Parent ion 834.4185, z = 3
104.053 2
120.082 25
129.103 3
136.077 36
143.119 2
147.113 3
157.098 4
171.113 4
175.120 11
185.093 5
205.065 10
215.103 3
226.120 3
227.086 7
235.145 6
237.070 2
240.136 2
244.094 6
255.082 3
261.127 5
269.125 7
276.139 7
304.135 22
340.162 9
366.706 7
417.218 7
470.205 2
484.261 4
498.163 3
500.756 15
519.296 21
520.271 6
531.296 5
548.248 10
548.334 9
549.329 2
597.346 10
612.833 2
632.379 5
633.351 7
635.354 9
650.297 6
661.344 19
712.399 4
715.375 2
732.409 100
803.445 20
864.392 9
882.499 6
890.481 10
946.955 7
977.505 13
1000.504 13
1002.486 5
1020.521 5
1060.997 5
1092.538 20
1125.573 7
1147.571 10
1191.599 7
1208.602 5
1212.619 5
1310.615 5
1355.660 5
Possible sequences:
* M(+15.99)GVLMLPGNAFYVDSSAPSPYLR - 0.99
Formula: C113H173N27O33S2 | Precursor error: +8.2 ppm | Organism: Homo sapiens | Stretches of unproven order: M1-G2, M5-L6, P7-A10, S19-L22
Fragment annotation: y6 = 732.409; Imm-Y = 136.077; Imm-F = 120.082; b3 = 304.135; y7 = 803.445; y10 = 1092.538; b6 = 661.344; b10 = 1000.504; y9 = 977.505; y1 = 175.120; b2 = 205.065; b6-CH4SO = 597.346; y8 = 890.481; b11 = 1147.571; y5 = 635.354; int PGNA = 340.162; y6^2 = 366.706; int PGN = 269.125; a3 = 276.139; y11 = 1191.599; a6 = 633.351; b4 = 417.218; int PGNAFY = 650.297; y4-NH3 = 531.296; int PS = 185.093; int PY = 261.127; b12 = 1310.615; b5-CH4SO = 484.261; int GV = 157.098; int GV-CO = 129.103; int VD = 215.103; b3-CH4SO = 240.136; y6-NH3 = 715.375; Imm-M = 104.053

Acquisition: Organism: Homo sapiens. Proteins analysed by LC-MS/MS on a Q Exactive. Sample details: method: Q Exactive, LC-MS/MS. The proteins had been digested by trypsin. The method of fragmentation was HCD.